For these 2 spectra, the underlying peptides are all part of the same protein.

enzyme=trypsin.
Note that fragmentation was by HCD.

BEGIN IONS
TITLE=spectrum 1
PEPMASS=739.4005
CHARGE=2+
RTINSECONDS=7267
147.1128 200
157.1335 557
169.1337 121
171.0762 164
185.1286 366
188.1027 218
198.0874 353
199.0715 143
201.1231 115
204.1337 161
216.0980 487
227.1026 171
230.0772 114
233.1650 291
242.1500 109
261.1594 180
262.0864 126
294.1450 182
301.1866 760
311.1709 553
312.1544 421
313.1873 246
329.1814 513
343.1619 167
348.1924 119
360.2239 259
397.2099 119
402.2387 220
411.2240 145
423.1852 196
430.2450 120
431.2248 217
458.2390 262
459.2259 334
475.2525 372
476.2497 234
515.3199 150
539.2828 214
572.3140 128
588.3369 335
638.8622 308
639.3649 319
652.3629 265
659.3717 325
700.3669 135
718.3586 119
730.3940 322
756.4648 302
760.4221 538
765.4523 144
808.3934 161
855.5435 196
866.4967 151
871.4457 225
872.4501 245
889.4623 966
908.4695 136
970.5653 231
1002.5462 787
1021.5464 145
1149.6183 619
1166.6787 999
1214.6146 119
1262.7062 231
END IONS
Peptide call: QSLFIETAIDNVK
Confidence: high, 99%
Annotated peaks: 147.1128 -> y1, 360.2239 -> y3, 475.2525 -> y4, 588.3369 -> y5, 659.3717 -> y6, 760.4221 -> y7, 889.4623 -> y8, 1002.5462 -> y9, 1149.6183 -> y10, 1262.7062 -> y11, 216.0980 -> b2, 329.1814 -> b3, 476.2497 -> b4, 871.4457 -> y8-H2O, 198.0874 -> b2-H2O, 199.0715 -> b2-NH3, 311.1709 -> b3-H2O, 312.1544 -> b3-NH3, 458.2390 -> b4-H2O, 459.2259 -> b4-NH3, 572.3140 -> b5-NH3, 700.3669 -> b6-H2O, 872.4501 -> b8-H2O, 1214.6146 -> b11-H2O, 188.1027 -> a2, 301.1866 -> a3, 730.3940 -> parent-H2O++, 201.1231 -> internal SL, 230.0772 -> internal DN, 233.1650 -> internal LF-CO, 261.1594 -> internal LF, 343.1619 -> internal IDN, 348.1924 -> internal SLF
Probable second peptide in the scan: AIQPVDVGAILTPGK, 2+, precursor 739.93. Ions: 185.1286 -> b2, 204.1337 -> y2, 313.1873 -> b3, 515.3199 -> y5, 756.4648 -> y8, 1166.6787 -> y12

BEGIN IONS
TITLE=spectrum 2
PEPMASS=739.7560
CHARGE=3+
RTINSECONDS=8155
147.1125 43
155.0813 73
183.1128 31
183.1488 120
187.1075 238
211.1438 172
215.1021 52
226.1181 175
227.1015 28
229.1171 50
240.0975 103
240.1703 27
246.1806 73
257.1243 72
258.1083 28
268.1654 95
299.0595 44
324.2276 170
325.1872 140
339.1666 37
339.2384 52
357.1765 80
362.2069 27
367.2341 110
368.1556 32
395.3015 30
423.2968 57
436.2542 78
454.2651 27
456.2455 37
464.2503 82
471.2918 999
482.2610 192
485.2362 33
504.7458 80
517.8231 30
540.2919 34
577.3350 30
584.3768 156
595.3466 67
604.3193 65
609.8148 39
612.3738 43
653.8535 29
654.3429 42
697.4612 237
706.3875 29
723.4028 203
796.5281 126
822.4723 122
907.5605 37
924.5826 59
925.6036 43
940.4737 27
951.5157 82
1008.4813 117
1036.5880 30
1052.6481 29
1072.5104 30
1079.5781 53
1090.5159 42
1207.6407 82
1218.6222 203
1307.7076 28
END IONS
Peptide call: DVPGLVDLQVEQQVLIPQVK
Confidence: high, 99%
Annotated peaks: 147.1125 -> y1, 246.1806 -> y2, 471.2918 -> y4, 584.3768 -> y5, 697.4612 -> y6, 796.5281 -> y7, 924.5826 -> y8, 1052.6481 -> y9, 215.1021 -> b2, 482.2610 -> b5, 454.2651 -> y4-NH3, 907.5605 -> y8-NH3, 464.2503 -> b5-H2O, 187.1075 -> a2, 155.0813 -> internal PG, 183.1488 -> internal IP-CO, 211.1438 -> internal IP, 226.1181 -> internal PQ, 229.1171 -> internal DL, 240.0975 -> internal EQ-H2O, 257.1243 -> internal QQ, 258.1083 -> internal EQ, 268.1654 -> internal PGL, 324.2276 -> internal LIP, 325.1872 -> internal PQV, 357.1765 -> internal DLQ, 367.2341 -> internal VPGL, 423.2968 -> internal VLIP, 456.2455 -> internal VDLQ, 485.2362 -> internal QVEQ, 595.3466 -> internal PGLVDL

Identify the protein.
CusA/CzcA family heavy metal efflux RND transporter (B9G79_08060, A0A1Z3N7U2, Bdellovibrio bacteriovorus).

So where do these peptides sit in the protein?
QSLFIETAIDNVK (326-338), DVPGLVDLQVEQQVLIPQVK (697-716).

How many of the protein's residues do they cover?
Coverage 3% (33/1041 residues).